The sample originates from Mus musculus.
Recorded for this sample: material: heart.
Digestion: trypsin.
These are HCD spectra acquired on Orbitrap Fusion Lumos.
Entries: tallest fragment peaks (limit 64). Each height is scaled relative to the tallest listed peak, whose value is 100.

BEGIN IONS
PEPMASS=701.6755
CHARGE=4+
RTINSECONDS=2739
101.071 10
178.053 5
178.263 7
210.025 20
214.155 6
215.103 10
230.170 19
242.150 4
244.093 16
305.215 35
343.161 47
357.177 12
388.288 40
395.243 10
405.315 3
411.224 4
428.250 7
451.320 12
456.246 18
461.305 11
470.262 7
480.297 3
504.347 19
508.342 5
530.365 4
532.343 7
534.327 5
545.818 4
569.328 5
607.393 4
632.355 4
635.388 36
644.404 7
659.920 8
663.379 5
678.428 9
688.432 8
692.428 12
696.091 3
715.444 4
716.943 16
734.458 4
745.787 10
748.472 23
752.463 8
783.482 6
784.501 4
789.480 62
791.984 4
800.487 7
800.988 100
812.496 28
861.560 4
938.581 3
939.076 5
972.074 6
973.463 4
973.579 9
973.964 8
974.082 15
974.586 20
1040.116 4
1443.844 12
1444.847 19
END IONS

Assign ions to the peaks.
| m/z | ion |
|---|---|
| 451.320 | y1 +K(+304.21) |
| 508.342 | y2 +G |
| 692.428 | y4 +PS |
| 789.480 | y5 +P |
| 395.243 | y5²⁺ |
| 659.920 | y7²⁺ +PK(+304.21) |
| 688.432 | y8²⁺ +G |
| 716.943 | y9²⁺ +G |
| 752.463 | y10²⁺ +A |
| 800.988 | y11²⁺ +P |
| 534.327 | y11³⁺ |
| 678.428 | y12³⁺ +K(+304.21) |
| 745.787 | y14³⁺ +MA |
| 783.482 | y15³⁺ +I |
| 215.103 | b2 +VD |
| 343.161 | b3 +Q |
| 456.246 | b4 +I |
| 569.328 | b5 +I |
| 791.984 | y11-H2O²⁺ |
| 428.250 | a4 |
| 214.155 | int(QI-CO) |
| 242.150 | int(QI) |
| 244.093 | int(DQ) |
| 357.177 | int(DQI) |
| 470.262 | int(DQII) |
| 504.347 | int(AK(+304.21)) |
| 530.365 | int(K(+304.21)P) |
| 635.388 | int(MAK(+304.21)) |
| 644.404 | int(GGPK(+304.21)) |
| 748.472 | int(IMAK(+304.21)) |
| 812.496 | int(PAGGPK(+304.21)) |
| 101.071 | imm. Q |
| 305.215 | tag ion |

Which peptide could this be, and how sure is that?
VDQIIMAK(+304.21)PAGGPK(+304.21)PPSGK(+304.21) (prob. 0.99)

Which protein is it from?
T-complex protein 1 subunit theta (Cct8, P42932), residues 521 to 539; number of other genes with the same peptide: 1.

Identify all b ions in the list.
b2, b3, b4 and b5.